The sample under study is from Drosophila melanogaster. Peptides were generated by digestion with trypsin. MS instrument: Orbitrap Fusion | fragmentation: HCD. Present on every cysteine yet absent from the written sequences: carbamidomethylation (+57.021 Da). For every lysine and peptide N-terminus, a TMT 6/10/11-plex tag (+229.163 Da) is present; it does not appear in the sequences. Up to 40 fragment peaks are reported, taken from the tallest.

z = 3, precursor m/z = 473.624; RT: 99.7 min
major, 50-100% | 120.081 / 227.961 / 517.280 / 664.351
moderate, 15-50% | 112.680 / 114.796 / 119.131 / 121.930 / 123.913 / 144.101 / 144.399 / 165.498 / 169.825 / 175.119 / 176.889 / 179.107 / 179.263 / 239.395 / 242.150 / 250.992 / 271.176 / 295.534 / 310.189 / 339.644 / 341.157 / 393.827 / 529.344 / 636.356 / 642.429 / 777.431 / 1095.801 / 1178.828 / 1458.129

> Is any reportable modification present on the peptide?
No modifications to list.

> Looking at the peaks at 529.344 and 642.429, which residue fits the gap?
Gap: 113.085 | Match: leucine or isoleucine (L/I) | Residue mass: 113.084

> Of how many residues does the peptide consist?
Its length is 10 residues.

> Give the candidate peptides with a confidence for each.
SAEFLLQLLR (confidence 99%)

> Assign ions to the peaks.
m/z 120.081: Imm-F
m/z 175.119: y1
m/z 242.150: internal LQ
m/z 271.176: y2-NH3
m/z 517.280: b3
m/z 529.344: y4
m/z 636.356: a4
m/z 642.429: y5
m/z 664.351: b4
m/z 777.431: b5

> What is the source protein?
Large ribosomal subunit protein uL22 (RpL17, Q9W3W8), residues 87 to 96.

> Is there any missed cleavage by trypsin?
The peptide contains none.